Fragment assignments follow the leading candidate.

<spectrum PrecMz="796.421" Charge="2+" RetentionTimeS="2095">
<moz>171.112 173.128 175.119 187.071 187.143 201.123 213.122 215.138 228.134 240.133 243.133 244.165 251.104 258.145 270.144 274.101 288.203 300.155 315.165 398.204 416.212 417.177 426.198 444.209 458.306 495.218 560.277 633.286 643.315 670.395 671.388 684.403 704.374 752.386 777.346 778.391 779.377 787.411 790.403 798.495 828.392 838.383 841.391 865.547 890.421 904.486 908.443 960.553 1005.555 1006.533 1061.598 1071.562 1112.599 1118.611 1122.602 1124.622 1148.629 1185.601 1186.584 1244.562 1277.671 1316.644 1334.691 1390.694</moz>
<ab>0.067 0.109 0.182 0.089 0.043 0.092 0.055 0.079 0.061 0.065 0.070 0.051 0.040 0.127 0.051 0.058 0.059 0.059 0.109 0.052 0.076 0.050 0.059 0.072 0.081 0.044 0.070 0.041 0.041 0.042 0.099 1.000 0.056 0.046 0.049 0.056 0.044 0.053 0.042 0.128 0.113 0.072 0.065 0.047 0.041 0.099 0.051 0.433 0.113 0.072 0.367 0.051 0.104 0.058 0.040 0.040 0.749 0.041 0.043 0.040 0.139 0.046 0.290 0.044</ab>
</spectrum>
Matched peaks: y1 175.119 | y2 288.203 | y4 458.306 | y6 684.403 | y8 960.553 | y9 1061.598 | y10 1148.629 | y11 1277.671 | y12 1334.691 | b3 258.145 | b4 315.165 | b5 444.209 | b9 908.443 | b3-18 240.133 | b5-18 426.198 | b8-18 777.346 | b9-18 890.421 | a5 416.212 | precursor-18^2 787.411 | int. GL 171.112 | int. GE 187.071 | int. GLG 228.134 | int. GES 274.101 | int. LGE 300.155
Suggested sequence: SGLGESTYLPEAVLR - 0.99
Measured neutral mass: 1590.827 Da

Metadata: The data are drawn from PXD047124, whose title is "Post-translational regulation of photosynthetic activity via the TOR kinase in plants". The sample originates from Nicotiana benthamiana. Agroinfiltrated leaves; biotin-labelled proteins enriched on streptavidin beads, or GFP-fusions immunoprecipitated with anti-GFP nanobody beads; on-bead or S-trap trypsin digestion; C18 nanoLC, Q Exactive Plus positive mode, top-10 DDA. The sample: material: leaf; treatment: biotin labelling; extract: streptavidin enrichment of biotinylated proteins. Protease used: trypsin. For these spectra the fragmentation method was HCD.